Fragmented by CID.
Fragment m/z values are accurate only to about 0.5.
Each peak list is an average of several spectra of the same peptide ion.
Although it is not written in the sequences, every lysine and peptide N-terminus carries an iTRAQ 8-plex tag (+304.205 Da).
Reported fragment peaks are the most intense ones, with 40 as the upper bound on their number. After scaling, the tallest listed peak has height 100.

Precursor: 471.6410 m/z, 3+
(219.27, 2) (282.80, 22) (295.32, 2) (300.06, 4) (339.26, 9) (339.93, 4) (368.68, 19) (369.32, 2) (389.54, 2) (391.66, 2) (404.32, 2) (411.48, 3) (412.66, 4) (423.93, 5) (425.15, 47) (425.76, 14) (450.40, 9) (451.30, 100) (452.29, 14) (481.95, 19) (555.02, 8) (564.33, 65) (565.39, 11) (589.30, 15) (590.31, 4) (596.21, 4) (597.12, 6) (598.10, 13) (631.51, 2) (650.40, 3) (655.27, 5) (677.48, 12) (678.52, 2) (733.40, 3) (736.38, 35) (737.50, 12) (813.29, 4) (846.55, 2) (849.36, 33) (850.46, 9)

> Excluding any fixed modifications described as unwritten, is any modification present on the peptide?
Modifications to report: none.

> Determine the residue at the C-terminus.
K (lysine).

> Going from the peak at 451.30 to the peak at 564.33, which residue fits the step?
The distance between the peaks is 113.03, which fits the residue mass of leucine or isoleucine (L/I), 113.08.

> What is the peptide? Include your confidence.
GNLFILK (very likely)

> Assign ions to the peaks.
282.80 y2++, 339.26 y3++, 368.68 b4++, 412.66 y4++, 425.15 b5++, 451.30 y1, 452.29 y1 isotope, 481.95 b6++, 564.33 y2, 565.39 y2 isotope, 589.30 b3, 590.31 b3 isotope, 677.48 y3, 678.52 y3 isotope, 736.38 b4, 737.50 b4 isotope, 849.36 b5, 850.46 b5 isotope